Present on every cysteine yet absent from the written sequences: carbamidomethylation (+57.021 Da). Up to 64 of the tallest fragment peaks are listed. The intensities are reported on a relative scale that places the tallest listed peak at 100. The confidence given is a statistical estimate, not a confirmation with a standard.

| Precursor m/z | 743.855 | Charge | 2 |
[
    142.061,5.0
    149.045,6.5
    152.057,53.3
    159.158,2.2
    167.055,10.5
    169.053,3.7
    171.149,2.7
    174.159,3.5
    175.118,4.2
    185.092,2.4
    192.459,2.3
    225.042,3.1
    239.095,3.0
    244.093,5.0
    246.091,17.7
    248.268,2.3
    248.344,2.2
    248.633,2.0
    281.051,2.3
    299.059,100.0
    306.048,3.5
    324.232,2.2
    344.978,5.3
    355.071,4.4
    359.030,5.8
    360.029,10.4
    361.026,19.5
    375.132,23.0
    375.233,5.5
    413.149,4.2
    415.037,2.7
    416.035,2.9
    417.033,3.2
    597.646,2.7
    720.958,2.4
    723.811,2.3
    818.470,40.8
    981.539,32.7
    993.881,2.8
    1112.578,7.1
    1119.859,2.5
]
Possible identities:
1. MNEMYGGTTIITR - 0.90
PTMs: none
Chemical formula: C62H103N17O21S2
Monoisotopic mass: 1485.6956 Da
From protein: Piwi-like protein 1 (prg-1, P90786)
Position in protein: 242-254
Species: Caenorhabditis elegans
Observed mass: 1485.695 Da
Residues whose order the peaks leave open: M1-N2, G6-T12
Assignments:
y1	175.12
b2	246.09
b3	375.13
y8	818.47
y9	981.54
y10	1112.58

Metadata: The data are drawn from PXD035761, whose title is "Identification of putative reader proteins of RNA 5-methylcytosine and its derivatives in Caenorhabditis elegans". In terms of species, the sample is from Caenorhabditis elegans. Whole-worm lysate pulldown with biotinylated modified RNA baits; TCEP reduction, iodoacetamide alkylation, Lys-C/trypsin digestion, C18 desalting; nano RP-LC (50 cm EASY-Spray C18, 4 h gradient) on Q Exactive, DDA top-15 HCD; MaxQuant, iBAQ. Sample details: material: whole worm lysate, RNA bait pulldown; time: gravid adult; medium: NGM plates with E. coli HB101. Proteins were proteolysed with trypsin. The instrument in this experiment was Q Exactive. Note that fragments of known charge are reported as if singly charged.